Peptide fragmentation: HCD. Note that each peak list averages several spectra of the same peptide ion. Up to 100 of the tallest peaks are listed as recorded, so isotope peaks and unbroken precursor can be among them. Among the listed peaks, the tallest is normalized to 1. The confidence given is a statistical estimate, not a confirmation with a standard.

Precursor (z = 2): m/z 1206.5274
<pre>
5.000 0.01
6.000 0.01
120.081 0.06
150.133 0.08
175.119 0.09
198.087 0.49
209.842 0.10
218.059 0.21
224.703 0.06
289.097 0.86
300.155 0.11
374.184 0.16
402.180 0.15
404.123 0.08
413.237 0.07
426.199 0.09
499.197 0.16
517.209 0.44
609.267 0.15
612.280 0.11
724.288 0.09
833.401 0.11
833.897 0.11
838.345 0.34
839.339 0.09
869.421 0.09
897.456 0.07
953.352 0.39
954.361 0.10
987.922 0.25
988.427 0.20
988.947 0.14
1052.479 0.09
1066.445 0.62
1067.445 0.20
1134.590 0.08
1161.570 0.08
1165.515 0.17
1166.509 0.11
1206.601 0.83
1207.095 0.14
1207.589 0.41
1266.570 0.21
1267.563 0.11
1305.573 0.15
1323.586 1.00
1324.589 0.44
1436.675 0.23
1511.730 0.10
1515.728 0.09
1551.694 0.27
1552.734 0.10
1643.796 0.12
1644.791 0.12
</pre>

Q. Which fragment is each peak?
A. 218.059 GC[+57.0215] internal, 289.097 GC[+57.0215]A internal, 300.155 AID internal, 402.180 GC[+57.0215]AI internal, 413.237 AIDI internal, 499.197 b5-18, 517.209 b5, 609.267 y5, 724.288 y6, 838.345 y7, 839.339 y7 M+1, 953.352 y8, 954.361 y8 M+1, 1066.445 y9, 1067.445 y9 M+1, 1165.515 y10, 1166.509 y10 M+1, 1266.570 y11, 1267.563 y11 M+1, 1305.573 y12-18, 1323.586 y12, 1324.589 y12 M+1, 1436.675 y13, 1551.694 y14

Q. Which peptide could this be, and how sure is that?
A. C[+39.9949]STKGC[+57.0215]AIDIGTVIDNDNC[+57.0215]TSK
ID confidence: 0.99

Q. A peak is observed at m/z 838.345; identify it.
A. The annotation at m/z 838.345 is y7, which stands for the last 7 residues (NDNCTSK), charge 1+.

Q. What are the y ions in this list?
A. y5, y6, y7, y8, y9, y10, y11, y12, y13 and y14.

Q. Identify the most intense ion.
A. At m/z 1323.586 the ion is y12, which denotes the last 12 residues (GTVIDNDNCTSK), charge 1+.

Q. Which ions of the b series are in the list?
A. b5.